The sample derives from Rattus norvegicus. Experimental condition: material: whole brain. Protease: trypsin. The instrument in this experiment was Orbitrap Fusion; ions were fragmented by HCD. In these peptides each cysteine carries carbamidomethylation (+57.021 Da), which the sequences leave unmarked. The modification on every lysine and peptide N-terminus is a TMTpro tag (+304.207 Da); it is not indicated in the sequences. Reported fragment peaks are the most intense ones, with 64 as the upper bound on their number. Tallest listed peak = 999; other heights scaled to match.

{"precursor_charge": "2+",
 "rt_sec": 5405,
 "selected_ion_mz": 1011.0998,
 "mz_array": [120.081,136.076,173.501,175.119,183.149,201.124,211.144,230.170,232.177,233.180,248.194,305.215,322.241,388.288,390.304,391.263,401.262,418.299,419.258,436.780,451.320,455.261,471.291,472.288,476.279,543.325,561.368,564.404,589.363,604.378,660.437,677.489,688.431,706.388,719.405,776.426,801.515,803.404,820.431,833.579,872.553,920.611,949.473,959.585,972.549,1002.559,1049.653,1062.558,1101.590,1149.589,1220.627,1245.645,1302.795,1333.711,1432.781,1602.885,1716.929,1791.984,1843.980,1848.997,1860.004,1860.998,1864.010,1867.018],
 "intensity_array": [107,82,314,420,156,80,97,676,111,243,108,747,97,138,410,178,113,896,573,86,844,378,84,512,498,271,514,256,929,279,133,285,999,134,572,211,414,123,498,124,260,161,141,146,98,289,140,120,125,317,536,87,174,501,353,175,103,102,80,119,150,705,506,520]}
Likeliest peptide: IWDGPVESGVLLK (confidence 99%)
Elemental formula: C82[13C]14H155N17[15N]4O25
Mass error: -0.2 ppm
Backbone bonds with an ion: 11 of 12
From protein: CUB and Sushi multiple domains 2 (Csmd2, A0ABK0LJ80)
Position in protein: 1401-1413
Organism: Rattus norvegicus
Fragment matches: {"305.22": "cleaved tag", "390.30": "a1", "418.30": "b1", "451.32": "y1", "564.40": "y2", "604.38": "b2", "677.49": "y3", "719.41": "b3", "776.43": "b4", "833.58": "y5", "920.61": "y6", "972.55": "b6", "1049.65": "y7", "1101.59": "b7", "1245.65": "b9", "1302.80": "y10"}